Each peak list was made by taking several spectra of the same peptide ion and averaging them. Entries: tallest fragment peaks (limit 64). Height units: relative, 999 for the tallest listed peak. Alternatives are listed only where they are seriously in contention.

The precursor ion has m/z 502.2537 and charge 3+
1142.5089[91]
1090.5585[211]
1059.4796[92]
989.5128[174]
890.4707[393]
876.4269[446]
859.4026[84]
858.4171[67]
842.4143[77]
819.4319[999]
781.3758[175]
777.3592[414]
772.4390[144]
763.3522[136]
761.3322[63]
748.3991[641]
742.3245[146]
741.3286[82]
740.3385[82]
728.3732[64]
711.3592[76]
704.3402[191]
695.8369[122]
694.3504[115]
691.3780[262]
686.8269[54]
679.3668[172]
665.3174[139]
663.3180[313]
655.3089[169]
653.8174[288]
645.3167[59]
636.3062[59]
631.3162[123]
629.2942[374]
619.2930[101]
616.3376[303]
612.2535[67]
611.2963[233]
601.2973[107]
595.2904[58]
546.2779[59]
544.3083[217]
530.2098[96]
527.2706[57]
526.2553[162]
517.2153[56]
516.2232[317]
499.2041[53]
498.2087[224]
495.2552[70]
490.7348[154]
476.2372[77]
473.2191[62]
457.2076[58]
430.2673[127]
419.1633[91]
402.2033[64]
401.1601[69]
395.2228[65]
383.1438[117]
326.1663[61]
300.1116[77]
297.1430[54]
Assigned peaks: internal-NHM at 383.1438 | y3 at 395.2228 | y8++ at 495.2552 | b5-H2O at 498.2087 | b5-H2O 13C at 499.2041 | b5 at 516.2232 | internal-HMFT at 517.2153 | internal-NHMF at 530.2098 | y10-H2O++ at 601.2973 | b6-H2O at 611.2963 | y11++ at 653.8174 | y5 at 663.3180 | y12++ at 704.3402 | b7 at 728.3732 | y6 at 777.3592 | b8 at 842.4143 | y7-H2O at 858.4171 | y7-NH3 at 859.4026 | y7 at 876.4269 | y8 at 989.5128 | y9 at 1090.5585
Assignment: PTSETIVNHMFTK (prob. 99%)
PTMs: none
Chemical formula: C66H105N17O21S
Calculated monoisotopic mass: 1503.7392 Da
Share of listed intensity explained: 35%
Cleavages seen: 8 of 12
Residues whose order the peaks leave open: S3-E4, H9-M10, F11-K13

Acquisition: The material is from Zea mays. How were the ions fragmented? By CID.